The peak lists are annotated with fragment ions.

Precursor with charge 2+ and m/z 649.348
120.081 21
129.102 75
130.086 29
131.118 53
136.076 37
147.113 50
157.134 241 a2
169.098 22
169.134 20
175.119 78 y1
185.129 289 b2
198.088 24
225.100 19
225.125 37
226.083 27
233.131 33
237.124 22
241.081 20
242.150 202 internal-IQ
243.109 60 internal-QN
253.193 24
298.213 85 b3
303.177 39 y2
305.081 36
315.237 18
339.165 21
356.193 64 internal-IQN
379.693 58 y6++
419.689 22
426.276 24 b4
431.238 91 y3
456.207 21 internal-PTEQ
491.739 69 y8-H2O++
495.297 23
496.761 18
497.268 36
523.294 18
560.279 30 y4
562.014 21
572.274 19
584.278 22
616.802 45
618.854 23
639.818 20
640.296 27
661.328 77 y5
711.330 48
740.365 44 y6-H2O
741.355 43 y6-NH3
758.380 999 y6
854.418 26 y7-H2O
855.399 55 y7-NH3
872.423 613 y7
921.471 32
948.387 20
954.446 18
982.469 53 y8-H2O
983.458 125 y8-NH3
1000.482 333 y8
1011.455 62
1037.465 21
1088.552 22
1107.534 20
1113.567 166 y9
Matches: {"AIIQNPTEQQR": "99%"}
PTMs: none
Formula: C54H92N18O19
Bonds covered: 9 of 10
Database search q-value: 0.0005
Precursor neutral mass: 1296.681 Da
Stretches of unproven order: A1-I2

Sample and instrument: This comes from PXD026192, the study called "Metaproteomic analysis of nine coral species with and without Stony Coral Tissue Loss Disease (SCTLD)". Sample conditions: organism: Pseudodiploria clivosa; material: coral nubbin (tissue with skeleton). The enzyme used for digestion was trypsin. The mass spectrometer was Orbitrap Fusion Lumos.